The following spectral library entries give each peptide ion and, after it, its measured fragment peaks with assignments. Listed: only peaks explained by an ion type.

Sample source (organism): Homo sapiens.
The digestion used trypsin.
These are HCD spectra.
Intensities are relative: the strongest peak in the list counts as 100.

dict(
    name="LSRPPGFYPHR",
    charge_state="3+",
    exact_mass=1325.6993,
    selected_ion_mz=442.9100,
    ions=[
    (110.072, 12, "imm. H"),
    (112.088, 6, "imm. R-NH3"),
    (120.081, 42, "imm. F"),
    (136.076, 100, "imm. Y"),
    (157.109, 3, "y1-H2O"),
    (158.093, 3, "y1-NH3"),
    (173.129, 5, "a2"),
    (175.120, 44, "y1"),
    (183.113, 2, "b2-H2O"),
    (201.124, 4, "b2"),
    (205.120, 23, "y3^2"),
    (207.125, 5, "int. PH-CO"),
    (235.120, 12, "int. PH"),
    (244.141, 9, "int. SR"),
    (252.135, 2, "int. PPG"),
    (286.652, 4, "y4^2"),
    (295.153, 4, "y2-NH3"),
    (312.179, 11, "y2"),
    (357.226, 11, "b3"),
    (369.214, 3, "b7-H2O^2"),
    (391.221, 5, "y3-H2O"),
    (392.205, 7, "y3-NH3"),
    (409.232, 100, "y3"),
    (437.223, 2, "y7^2"),
    (485.751, 7, "y8^2"),
    (563.801, 8, "y9^2"),
    (572.296, 17, "y4"),
    (580.359, 6, "a6"),
    (598.312, 3, "y10-H2O^2"),
    (598.805, 3, "y10-NH3^2"),
    (607.317, 69, "y10^2"),
    (608.354, 33, "b6"),
    (719.364, 5, "y5"),
    (727.427, 37, "a7"),
    (755.423, 52, "b7"),
    (776.386, 5, "y6"),
    (873.440, 4, "y7"),
    (890.491, 9, "a8"),
    (918.486, 5, "b8"),
    (970.492, 17, "y8")
]
)
Estimated confidence: secure

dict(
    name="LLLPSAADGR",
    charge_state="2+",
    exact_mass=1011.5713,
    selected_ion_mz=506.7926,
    ions=[
    (157.097, 1, "int. PS-CO"),
    (175.119, 1, "y1"),
    (183.149, 1, "int. LP-CO"),
    (185.091, 1, "int. PS"),
    (199.181, 39, "a2"),
    (211.144, 2, "int. LP"),
    (227.175, 86, "b2"),
    (232.140, 17, "y2"),
    (337.167, 6, "y7^2"),
    (340.259, 11, "b3"),
    (393.712, 1, "y8^2"),
    (418.204, 2, "y4"),
    (442.196, 2, "int. PSAAD"),
    (489.241, 4, "y5"),
    (576.274, 14, "y6"),
    (673.327, 100, "y7"),
    (786.411, 17, "y8")
]
)
Estimated confidence: secure